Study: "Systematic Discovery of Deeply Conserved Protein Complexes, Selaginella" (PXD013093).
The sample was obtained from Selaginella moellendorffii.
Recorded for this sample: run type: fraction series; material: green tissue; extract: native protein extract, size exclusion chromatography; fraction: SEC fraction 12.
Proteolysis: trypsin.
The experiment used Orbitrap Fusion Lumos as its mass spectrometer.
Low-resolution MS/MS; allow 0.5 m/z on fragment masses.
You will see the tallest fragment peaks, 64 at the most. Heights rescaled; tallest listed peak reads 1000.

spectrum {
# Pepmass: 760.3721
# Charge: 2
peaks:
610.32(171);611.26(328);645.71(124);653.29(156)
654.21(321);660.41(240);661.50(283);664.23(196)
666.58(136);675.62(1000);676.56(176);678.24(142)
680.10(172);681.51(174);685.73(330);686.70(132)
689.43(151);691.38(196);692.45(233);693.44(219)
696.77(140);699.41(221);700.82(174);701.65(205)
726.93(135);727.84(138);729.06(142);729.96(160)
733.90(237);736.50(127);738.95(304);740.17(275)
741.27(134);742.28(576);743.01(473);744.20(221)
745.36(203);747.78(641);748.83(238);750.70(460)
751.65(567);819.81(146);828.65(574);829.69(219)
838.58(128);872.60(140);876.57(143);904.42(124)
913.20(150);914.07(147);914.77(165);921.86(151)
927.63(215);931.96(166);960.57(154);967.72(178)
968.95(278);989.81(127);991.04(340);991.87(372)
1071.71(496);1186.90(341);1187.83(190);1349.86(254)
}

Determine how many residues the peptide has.
13 amino acid residues.

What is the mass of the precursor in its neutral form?
1518.730 Da, the result of (m/z minus 1.00728) times 2.

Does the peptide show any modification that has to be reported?
The answer is no.

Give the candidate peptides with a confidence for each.
AVYDGSVFEYLEK (confidence 0.95)

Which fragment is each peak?
675.62,y11^2
828.65,y6
751.65,p-H2O^2
1071.71,y9
1186.90,y10
1349.86,y11
692.45,b7
829.69,y6 M+1
927.63,y7
1187.83,y10 M+1
681.51,y5